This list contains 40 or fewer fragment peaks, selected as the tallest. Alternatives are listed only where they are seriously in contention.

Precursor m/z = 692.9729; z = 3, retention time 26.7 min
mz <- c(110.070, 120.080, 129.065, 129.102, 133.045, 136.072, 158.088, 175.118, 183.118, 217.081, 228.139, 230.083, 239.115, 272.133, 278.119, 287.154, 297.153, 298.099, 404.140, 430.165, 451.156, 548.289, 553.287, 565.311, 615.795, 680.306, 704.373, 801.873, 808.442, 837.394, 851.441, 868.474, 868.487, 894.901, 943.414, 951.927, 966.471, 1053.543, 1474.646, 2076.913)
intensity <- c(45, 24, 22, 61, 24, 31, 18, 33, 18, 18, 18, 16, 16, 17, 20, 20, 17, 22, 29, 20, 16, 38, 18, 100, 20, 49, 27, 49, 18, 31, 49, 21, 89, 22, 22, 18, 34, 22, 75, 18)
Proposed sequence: SSNDAKDEC(+57.02)SDFRNYLR
Conf.: confident
Other possibilities: none
Formula: C84H129N27O33S
Explained intensity: 54%
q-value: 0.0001
Protein match: Serine peptidase inhibitor Kazal type 5 (SPINK5, A0A5F9DKN3)
Residues: 901-917
Precursor neutral mass: 2075.897 Da
Order taken from the database: C9-D11, F12-R13, N14-L16
Annotated peaks: 120.080 immonium F, 175.118 y1, 404.140 b4, 548.289 y4-NH3, 565.311 y4, 615.795 y9++, 680.306 y10++, 704.373 y5-NH3, 801.873 y12++, 837.394 y13++, 851.441 y6-NH3, 868.474 y6, 894.901 y14++, 943.414 y15-NH3++, 951.927 y15++, 966.471 y7-NH3, 1474.646 y11, 2076.913 p

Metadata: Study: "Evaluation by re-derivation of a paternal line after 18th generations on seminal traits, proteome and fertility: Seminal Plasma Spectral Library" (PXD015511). The sample was obtained from Oryctolagus cuniculus. Experimental condition: strain: paternal line R; material: seminal plasma; extract: 1D SDS-PAGE gel slices, in-gel trypsin digest. For digestion, trypsin was used. Instrument = TripleTOF 5600.